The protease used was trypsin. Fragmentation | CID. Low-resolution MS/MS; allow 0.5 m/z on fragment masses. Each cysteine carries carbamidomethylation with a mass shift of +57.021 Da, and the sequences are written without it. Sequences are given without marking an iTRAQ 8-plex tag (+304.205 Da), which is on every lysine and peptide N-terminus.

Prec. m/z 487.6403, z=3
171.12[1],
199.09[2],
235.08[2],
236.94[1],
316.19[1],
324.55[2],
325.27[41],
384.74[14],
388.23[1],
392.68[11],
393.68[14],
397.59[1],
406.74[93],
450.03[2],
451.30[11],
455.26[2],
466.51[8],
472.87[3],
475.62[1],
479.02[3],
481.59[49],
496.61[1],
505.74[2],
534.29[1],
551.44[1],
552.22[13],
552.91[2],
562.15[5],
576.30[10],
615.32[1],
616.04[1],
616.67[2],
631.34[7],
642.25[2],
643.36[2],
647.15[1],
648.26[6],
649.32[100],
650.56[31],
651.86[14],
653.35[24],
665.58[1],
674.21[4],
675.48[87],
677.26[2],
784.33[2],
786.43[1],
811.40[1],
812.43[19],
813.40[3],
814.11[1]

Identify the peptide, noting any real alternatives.
SIAVHPTK (confident)

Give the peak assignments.
451.30,y1
552.22,y2
649.32,y3
325.27,y3++
393.68,y4++
479.02,y6++
576.30,b3
675.48,b4
812.43,b5
406.74,b5++
455.26,b6++
505.74,b7++
631.34,y3-H2O
384.74,y4-H2O++
481.59,prec-H2O+++
813.40,b5 isotope